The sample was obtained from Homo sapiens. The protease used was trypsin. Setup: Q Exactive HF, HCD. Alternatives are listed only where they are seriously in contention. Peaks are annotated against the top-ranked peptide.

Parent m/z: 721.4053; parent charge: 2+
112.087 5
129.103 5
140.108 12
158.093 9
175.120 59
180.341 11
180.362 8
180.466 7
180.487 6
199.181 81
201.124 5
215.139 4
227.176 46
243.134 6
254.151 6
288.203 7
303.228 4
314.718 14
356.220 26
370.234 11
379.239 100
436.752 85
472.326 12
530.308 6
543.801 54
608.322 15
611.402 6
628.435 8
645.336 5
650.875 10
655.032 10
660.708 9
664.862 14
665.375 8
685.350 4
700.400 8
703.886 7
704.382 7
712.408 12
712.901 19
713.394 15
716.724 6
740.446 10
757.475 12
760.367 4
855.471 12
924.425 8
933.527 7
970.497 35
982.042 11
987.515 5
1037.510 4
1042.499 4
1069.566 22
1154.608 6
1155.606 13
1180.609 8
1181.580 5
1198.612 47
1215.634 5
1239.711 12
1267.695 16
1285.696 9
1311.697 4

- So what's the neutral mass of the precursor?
  1440.796 Da, from (m/z − 1.00728) × 2.

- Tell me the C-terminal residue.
  R = arginine.

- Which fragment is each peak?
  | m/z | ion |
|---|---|
| 175.12 | y(1) |
| 288.20 | y(2) |
| 472.33 | y(3) |
| 757.48 | y(5) |
| 379.24 | y(5)++ |
| 436.75 | y(6)++ |
| 543.80 | y(8)++ |
| 1215.63 | y(9) |
| 608.32 | y(9)++ |
| 664.86 | y(10)++ |
| 227.18 | b(2) |
| 356.22 | b(3) |
| 1154.61 | b(9) |
| 1267.70 | b(10) |
| 158.09 | y(1)-NH3 |
| 611.40 | y(4)-NH3 |
| 740.45 | y(5)-NH3 |
| 370.23 | y(5)-H2O++ |
| 855.47 | y(6)-NH3 |
| 1069.57 | y(8)-NH3 |
| 1198.61 | y(9)-NH3 |
| 1311.70 | y(10)-NH3 |
| 199.18 | a(2) |
| 712.41 | precursor-H2O++ |
| 215.14 | IE-CO internal |
| 243.13 | IE internal |
| 112.09 | imm R-NH3 |

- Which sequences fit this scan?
  #1 LIEVDDERK[Propionyl]LR, 0.90

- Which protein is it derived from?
  Small ribosomal subunit protein eS6 (RPS6, P62753), residues 15 to 25.

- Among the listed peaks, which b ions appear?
  b2, b3, b9 and b10.

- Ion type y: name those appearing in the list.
  y1, y2, y3, y5, y6, y8, y9 and y10.

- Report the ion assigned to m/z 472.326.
  m/z 472.326, ion y(3), the last 3 residues (KLR), charge 1+.